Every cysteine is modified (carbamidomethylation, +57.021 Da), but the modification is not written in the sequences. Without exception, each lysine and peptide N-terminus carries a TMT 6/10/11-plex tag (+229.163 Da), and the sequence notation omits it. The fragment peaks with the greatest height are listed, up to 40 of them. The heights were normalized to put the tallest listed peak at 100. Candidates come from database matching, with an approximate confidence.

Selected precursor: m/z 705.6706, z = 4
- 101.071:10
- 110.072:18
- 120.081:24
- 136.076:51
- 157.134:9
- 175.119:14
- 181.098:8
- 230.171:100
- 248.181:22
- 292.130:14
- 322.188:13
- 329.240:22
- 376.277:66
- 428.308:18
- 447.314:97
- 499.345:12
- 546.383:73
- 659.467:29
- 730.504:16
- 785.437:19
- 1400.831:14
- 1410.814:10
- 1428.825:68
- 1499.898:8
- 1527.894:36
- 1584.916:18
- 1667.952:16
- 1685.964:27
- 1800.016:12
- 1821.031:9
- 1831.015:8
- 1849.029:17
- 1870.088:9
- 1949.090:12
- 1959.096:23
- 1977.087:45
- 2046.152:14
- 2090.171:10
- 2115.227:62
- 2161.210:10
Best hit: VVANGDTANKVGTYQLAIVAK (prob. 99%)
Modifications: only the fixed ones
Elemental formula: C118[13C]12H218N29[15N]3O36
Precursor mass error: +0.3 ppm
Intensity explained: 79%
Protein: Methylthioribose-1-phosphate isomerase (MRI1, Q9BV20)
Protein positions: 250-270
Observed mass: 2818.653 Da
Stretches of unproven order: N4-D6, T7-K10
Identified fragments: 101.071 Q immonium; 136.076 Y immonium; 230.171 tag ion; 292.130 internal YQ; 329.240 b(1); 376.277 y(1); 428.308 b(2); 447.314 y(2); 499.345 b(3); 546.383 y(3); 659.467 y(4); 730.504 y(5); 785.437 b(6); 1400.831 a(10); 1410.814 b(10)-H2O; 1428.825 b(10); 1499.898 a(11); 1527.894 b(11); 1584.916 b(12); 1667.952 b(13)-H2O; 1685.964 b(13); 1821.031 a(14); 1831.015 b(14)-H2O; 1849.029 b(14); 1949.090 a(15); 1977.087 b(15); 2090.171 b(16); 2161.210 b(17)

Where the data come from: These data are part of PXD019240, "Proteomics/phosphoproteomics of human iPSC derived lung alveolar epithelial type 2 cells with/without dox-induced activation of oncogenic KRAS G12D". Material from Homo sapiens was analysed. Experimental condition: strain: iPSC line with NKX2-1 GFP and SFTPC tdTomato reporters; material: iPSC-derived alveolar epithelial type 2 cells; genotype: doxycycline-inducible KRAS G12D in AAVS1; extract: whole proteome; tmt mix: doxycycline vs vehicle. Enzyme: trypsin. The mass spectrometer used for acquisition was Q Exactive HF-X. Where isotope peaks gave a fragment's charge, it was converted to its singly charged m/z.